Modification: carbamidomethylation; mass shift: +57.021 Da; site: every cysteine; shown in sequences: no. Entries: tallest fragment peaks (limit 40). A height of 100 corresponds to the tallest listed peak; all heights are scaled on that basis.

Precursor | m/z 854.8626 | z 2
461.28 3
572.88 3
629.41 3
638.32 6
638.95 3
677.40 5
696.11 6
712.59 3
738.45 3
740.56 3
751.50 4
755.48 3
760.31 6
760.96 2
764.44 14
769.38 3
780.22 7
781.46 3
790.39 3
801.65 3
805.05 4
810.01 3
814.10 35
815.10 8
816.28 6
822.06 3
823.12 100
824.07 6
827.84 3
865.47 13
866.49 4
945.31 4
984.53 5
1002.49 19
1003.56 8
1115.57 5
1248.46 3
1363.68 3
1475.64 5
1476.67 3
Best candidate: (ac)-M(ox)EDCLHTSSENLSK
How sure: 99%
Lower-ranked matches: none
Molecular formula: C67H109N19O29S2
Mass error: +1.5 ppm
Cleavages seen: 9 of 13
From protein: Uncharacterized protein KIAA1958 (KIAA1958, Q8N8K9)
Residues the ladder does not order: E2-D3, S9-E10, N11-L12, S13-K14
Identified fragments:
y4	461.28
y11++	638.32
y6	677.40
y13++	760.31
y7	764.44
y8	865.47
y8 13C	866.49
b7	945.31
y9-H2O	984.53
y9	1002.49
y9 13C	1003.56
y10	1115.57
b10	1248.46
b12	1475.64
b12 13C	1476.67

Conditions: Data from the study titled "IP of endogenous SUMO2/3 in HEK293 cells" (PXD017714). The sample material stems from Homo sapiens. Recorded for this sample: strain: HEK293 Flp-In T-REx; material: cells; genotype: tetracycline-inducible BirA*-glucocorticoid receptor (wild type GR); treatment: vehicle (ethanol); time: 2 h; temperature: 37 °C (no heat shock); extract: SUMO2/3 immunoprecipitation. For digestion, trypsin was used. Instrument: LTQ Orbitrap Elite; fragmentation: CID. Fragment tolerance: 0.5 m/z.